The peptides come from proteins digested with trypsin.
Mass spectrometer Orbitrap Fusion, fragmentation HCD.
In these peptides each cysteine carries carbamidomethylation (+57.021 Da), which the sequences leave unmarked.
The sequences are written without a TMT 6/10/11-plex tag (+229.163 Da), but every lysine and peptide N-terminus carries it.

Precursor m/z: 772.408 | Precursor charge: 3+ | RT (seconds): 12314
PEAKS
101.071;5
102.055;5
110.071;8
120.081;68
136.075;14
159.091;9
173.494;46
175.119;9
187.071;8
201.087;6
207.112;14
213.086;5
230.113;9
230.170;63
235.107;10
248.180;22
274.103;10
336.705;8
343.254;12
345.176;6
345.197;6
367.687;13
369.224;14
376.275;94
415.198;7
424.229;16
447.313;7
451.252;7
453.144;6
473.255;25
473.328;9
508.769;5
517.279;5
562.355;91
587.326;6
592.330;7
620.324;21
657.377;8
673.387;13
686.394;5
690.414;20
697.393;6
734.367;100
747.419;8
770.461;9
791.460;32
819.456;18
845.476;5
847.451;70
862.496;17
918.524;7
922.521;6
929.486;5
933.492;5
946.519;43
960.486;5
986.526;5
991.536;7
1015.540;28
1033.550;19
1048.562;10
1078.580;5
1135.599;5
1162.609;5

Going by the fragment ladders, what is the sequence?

Since the precursor at m/z 772.408 has charge 3+, its neutral mass is 2314.202 Da.

y-ion series, C-terminus onward, starting at 19.018 (water plus a proton):
y1 376.275: +357.257 = K(+229.16)
y2 562.355: +186.080 = W
y3 690.414: +128.059 = Q
y4 791.460: +101.046 = T
y5 862.496: +71.036 = A
y6 991.536: +129.040 = E
y7 1048.562: +57.026 = G
y8 1135.599: +87.037 = S
Subtract the last y ion from the whole peptide (MH+): 1179.61 = a gap, left open

b series | from N-terminus | start H+ (1.007):
b1 345.197: +344.190 = D with the terminal +229.16
b2 473.255: +128.058 = Q
b3 620.324: +147.069 = F
b4 734.367: +114.043 = N
b5 847.451: +113.084 = L/I
b6 946.519: +99.068 = V
b7 1033.550: +87.031 = S

Given the precursor mass, the b ion at 1033.550 and the y ion at 1135.599 break bonds that are 147.07 apart: F

Record: peptide DQFNLVSFSGEATQWK, matched; mass 2314.200 Da, calculated. These steps cannot tell L from I.

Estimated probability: 0.99
Peak assignments:
101.07  imm. Q
102.06  imm. E
120.08  imm. F
159.09  imm. W
187.07  int GE
201.09  int EA
207.11  int SF-CO
230.11  int TQ
230.17  intact tag
235.11  int SF
274.10  int SGE
345.20  b1
376.28  y1
473.26  b2
562.36  y2
592.33  a3
620.32  b3
673.39  y3-NH3
690.41  y3
734.37  b4
791.46  y4
819.46  a5
845.48  y5-NH3
847.45  b5
862.50  y5
918.52  a6
929.49  b6-NH3
946.52  b6
991.54  y6
1015.54  b7-H2O
1033.55  b7
1048.56  y7
1135.60  y8
1162.61  b8-H2O